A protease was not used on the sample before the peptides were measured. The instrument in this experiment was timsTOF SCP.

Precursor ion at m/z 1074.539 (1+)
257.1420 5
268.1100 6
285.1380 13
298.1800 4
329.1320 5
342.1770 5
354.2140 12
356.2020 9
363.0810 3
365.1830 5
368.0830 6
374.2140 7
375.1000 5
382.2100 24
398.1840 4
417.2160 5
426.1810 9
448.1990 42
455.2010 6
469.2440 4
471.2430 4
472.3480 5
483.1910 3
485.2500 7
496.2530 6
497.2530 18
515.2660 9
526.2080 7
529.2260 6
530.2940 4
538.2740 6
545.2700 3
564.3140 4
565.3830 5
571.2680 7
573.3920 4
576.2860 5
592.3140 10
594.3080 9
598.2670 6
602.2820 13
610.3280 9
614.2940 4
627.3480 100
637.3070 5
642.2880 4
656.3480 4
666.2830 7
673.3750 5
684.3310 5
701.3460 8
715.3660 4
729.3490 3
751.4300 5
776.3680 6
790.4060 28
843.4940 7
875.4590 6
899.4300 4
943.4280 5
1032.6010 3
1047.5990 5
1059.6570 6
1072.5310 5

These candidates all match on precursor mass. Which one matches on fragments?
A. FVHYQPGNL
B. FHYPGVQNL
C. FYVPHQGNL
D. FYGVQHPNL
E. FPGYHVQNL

B = FHYPGVQNL.

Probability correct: 99%
Peak assignments:
| m/z | ion |
|---|---|
| 257.14 | a2 |
| 285.14 | b2 |
| 342.18 | internal VQN |
| 374.21 | y3 |
| 382.21 | internal PGVQ |
| 398.18 | internal HYP |
| 417.22 | internal YPGV |
| 448.20 | b3 |
| 455.20 | internal HYPG |
| 496.25 | internal PGVQN |
| 530.29 | y5 |
| 545.27 | b4 |
| 602.28 | b5 |
| 610.33 | y6-NH3 |
| 627.35 | y6 |
| 701.35 | b6 |
| 790.41 | y7 |
| 943.43 | b8 |